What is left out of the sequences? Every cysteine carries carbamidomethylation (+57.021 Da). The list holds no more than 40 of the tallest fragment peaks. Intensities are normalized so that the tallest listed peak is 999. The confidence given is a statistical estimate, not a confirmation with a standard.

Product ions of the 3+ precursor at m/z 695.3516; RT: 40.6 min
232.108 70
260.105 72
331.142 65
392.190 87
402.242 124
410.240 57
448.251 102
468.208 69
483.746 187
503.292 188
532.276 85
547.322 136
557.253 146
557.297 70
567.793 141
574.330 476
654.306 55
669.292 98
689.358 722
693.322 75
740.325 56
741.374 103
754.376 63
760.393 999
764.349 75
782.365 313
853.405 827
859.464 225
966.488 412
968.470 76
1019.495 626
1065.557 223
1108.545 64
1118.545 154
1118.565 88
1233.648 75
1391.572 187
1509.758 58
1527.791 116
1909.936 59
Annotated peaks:
ion	m/z
y3	402.24
y4	503.29
y5	574.33
y6	689.36
y7	760.39
y8	859.46
y9	1019.50
y10	1118.57
y14	1527.79
b6	557.25
b7	654.31
b8	782.37
b9	853.41
b10	966.49
b11	1065.56
b19	1909.94
y5-NH3	557.30
b5-H2O	468.21
b8-H2O	764.35
a8	754.38
int VC	260.11
int CVA	331.14
int PQAL	410.24
Sequences that fit:
#1 LAGEDAPQALVCVADATNLR | 0.99
Elemental formula: C87H146N26O31S; Calculated monoisotopic mass: 2083.0368 Da; Explained intensity: 78%; Protein: Ferrous iron transport protein B (CCNA_00749, A0A0H3C5G5); Location: 94-113; Taxon: Caulobacter vibrioides; Residues the ladder does not order: L1-A6, N18-L19

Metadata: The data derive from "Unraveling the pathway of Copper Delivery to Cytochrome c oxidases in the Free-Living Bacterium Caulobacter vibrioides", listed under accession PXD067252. Source species: Caulobacter vibrioides NA1000. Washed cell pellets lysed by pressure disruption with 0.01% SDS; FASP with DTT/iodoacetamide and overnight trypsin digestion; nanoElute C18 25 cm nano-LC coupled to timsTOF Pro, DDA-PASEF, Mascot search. Sample conditions: strain: NA1000; material: whole cells. Proteins were proteolysed with trypsin. Data acquired on timsTOF Pro.